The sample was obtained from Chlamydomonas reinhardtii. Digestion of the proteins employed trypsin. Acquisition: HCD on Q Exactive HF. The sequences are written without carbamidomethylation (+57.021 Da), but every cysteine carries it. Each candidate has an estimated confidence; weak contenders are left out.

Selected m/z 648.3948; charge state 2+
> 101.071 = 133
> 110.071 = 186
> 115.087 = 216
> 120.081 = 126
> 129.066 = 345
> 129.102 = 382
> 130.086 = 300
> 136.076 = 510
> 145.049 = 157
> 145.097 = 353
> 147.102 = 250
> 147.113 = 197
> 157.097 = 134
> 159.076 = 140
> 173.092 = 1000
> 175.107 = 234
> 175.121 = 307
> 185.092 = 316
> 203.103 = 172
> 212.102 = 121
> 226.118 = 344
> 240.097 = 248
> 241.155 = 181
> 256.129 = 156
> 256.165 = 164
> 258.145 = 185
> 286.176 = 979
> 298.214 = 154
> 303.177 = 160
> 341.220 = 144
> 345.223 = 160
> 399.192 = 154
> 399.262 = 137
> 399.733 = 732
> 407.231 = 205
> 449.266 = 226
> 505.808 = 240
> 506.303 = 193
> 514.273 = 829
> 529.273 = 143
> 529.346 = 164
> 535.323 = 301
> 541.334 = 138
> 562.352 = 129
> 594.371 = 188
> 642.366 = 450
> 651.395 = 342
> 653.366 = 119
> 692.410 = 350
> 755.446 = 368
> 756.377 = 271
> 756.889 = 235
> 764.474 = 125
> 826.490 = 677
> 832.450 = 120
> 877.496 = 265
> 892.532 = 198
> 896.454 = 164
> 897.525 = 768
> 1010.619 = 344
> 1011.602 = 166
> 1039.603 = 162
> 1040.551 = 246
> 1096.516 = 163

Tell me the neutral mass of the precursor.
Applying (m/z − 1.00728) × 2 yields 1294.775 Da.

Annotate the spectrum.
{"Q immonium": 101.071, "a2": 145.097, "b2": 173.092, "y1": 175.121, "LAA internal": 256.165, "b3": 286.176, "ALL internal": 298.214, "b4": 399.262, "y9^2": 449.266, "y10^2": 505.808, "y5": 514.273, "b6": 541.334, "y11^2": 562.352, "y6": 642.366, "y7": 755.446, "y8": 826.490, "y9": 897.525, "y10": 1010.619}

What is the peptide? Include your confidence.
TALLAALKPQGGR
Confidence: 99%
Probable second peptide in the scan: SAVFGAIGPPRPK (2+, m/z 648.87): y1 147.113, b2 159.076, b3 258.145, y5 594.371, y6 651.395, y7 764.474, y9 892.532, y10 1039.603